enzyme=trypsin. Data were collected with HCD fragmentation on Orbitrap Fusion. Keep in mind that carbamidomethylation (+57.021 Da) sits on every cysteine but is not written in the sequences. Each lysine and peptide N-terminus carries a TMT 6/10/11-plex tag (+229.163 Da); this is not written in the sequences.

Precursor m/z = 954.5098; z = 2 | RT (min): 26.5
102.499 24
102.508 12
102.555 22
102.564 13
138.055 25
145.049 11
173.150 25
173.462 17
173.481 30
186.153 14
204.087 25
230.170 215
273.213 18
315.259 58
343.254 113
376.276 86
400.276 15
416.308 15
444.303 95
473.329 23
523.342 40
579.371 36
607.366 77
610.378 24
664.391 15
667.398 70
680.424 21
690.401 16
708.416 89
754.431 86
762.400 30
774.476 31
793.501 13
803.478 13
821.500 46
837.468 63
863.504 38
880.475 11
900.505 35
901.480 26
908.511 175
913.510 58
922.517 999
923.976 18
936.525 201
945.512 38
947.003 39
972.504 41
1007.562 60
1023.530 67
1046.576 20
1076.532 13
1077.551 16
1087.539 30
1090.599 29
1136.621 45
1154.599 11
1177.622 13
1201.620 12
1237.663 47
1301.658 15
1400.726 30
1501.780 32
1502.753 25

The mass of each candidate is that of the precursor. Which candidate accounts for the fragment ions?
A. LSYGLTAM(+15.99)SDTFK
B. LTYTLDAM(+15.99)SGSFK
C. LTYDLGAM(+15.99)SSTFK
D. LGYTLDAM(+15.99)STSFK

B, which is LTYTLDAM(+15.99)SGSFK.

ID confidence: 0.99
Peak labels: 376.276 y1, 523.342 y2, 610.378 y3, 667.398 y4, 754.431 y5, 972.504 y7, 1087.539 y8, 1301.658 y10, 343.254 b1, 444.303 b2, 607.366 b3, 708.416 b4, 821.500 b5, 936.525 b6, 1007.562 b7, 1154.599 b8, 837.468 y6-CH4SO, 908.511 y7-CH4SO, 1023.530 y8-CH4SO, 1136.621 y9-CH4SO, 1237.663 y10-CH4SO, 1400.726 y11-CH4SO, 1501.780 y12-CH4SO, 690.401 b4-H2O, 1090.599 b8-CH4SO, 315.259 a1, 416.308 a2, 579.371 a3, 680.424 a4, 793.501 a5, 922.517 parent-CH4SO^2, 945.512 parent-H2O^2, 230.170 cleaved tag